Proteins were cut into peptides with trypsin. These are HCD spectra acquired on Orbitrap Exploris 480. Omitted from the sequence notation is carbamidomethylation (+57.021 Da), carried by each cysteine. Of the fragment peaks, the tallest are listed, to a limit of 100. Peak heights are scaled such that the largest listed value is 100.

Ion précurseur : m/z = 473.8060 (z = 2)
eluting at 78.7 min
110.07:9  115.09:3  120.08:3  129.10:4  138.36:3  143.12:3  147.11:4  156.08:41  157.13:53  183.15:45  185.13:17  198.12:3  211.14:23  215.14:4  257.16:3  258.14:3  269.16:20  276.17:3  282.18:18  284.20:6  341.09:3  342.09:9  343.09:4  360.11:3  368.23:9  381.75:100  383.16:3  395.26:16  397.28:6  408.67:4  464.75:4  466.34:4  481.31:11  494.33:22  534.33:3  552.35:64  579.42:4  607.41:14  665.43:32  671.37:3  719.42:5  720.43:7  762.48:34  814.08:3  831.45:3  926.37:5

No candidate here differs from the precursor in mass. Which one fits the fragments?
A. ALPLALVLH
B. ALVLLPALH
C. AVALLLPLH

Candidate A. Matched b and y ion counts: 11 for A, 8 for B and 2 for C.

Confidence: 99%
Matched peaks: 110.07 -> immonium H | 156.08 -> y1 | 157.13 -> a2 | 183.15 -> internal-LP-CO | 185.13 -> b2 | 211.14 -> internal-LP | 269.16 -> y2 | 282.18 -> b3 | 284.20 -> internal-ALV | 368.23 -> y3 | 381.75 -> y7^2 | 395.26 -> b4 | 397.28 -> internal-LALV | 481.31 -> y4 | 494.33 -> internal-PLALV | 552.35 -> y5 | 607.41 -> internal-PLALVL | 665.43 -> y6 | 762.48 -> y7